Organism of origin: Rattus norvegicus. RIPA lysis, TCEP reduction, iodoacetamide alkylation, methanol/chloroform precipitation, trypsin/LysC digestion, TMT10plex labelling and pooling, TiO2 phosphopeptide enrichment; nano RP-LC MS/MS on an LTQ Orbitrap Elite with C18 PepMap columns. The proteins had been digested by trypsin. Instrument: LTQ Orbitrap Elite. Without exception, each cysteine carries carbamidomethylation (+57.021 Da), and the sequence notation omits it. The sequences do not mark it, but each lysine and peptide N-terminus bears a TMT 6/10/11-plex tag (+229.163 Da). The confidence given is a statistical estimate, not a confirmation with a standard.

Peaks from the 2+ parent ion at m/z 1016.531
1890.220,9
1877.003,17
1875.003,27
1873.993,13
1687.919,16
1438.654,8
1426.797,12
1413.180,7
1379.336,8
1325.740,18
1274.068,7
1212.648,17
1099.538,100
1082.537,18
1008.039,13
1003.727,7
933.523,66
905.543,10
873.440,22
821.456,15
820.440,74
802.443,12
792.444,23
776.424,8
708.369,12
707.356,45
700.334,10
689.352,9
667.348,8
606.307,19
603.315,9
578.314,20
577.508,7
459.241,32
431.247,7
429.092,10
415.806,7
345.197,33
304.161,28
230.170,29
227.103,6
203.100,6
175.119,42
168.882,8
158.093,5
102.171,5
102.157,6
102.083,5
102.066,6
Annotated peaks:
175.119,y1+
304.161,y2+
603.315,y5+
873.440,y8+
1099.538,y10+
345.197,b1+
459.241,b2+
606.307,b3+
707.356,b4+
820.440,b5+
933.523,b6+
158.093,y1-NH3+
689.352,b4-H2O+
431.247,a2+
578.314,a3+
792.444,a5+
227.103,int PE
230.170,cleaved tag
Likeliest peptide: DNFTLIPEGVNGIEER - 0.99
Chemical formula: C86[13C]4H143N22[15N]O30
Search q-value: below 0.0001
Protein match: Dihydropyrimidinase-related protein 1 (Crmp1, Q62950)
Taxon: Rattus norvegicus
Order not fixed by the main ion series: P7-E8, G9-N11, G12-E14